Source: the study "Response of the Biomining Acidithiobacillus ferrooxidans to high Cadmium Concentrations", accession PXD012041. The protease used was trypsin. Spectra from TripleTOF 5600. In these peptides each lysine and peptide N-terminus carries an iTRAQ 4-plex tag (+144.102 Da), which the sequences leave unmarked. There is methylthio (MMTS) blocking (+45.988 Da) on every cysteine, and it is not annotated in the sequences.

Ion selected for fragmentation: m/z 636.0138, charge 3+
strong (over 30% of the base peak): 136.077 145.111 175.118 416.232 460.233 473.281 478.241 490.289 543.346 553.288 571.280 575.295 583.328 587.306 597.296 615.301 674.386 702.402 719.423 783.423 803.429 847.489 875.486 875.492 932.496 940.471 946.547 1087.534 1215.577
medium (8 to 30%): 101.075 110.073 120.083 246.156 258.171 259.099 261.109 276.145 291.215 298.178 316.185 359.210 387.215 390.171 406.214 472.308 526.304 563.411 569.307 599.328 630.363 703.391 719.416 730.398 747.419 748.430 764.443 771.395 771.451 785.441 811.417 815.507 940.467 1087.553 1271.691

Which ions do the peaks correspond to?
y1	175.118
y2	246.156
y7	803.429
y8	932.496
b3	543.346
b5	747.419
b6	875.486
y7-H2O	785.441
b3-NH3	526.304
b4-NH3	583.328
b5-NH3	730.398
a6	847.489
immonium F	120.083
whole tag	145.111

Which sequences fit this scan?
LREGFQVEEMALIAR [secure]

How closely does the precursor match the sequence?
Theoretical m/z = 636.0161, thus error = -3.6 ppm.

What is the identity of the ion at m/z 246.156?
m/z 246.156: y2, the last 2 residues (AR), charge 1+.

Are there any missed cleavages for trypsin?
Missed cleavage count: 1; located after R2.

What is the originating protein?
DUF484 family protein (DN052_10040, A0A2W1K2J4), residues 108 to 122.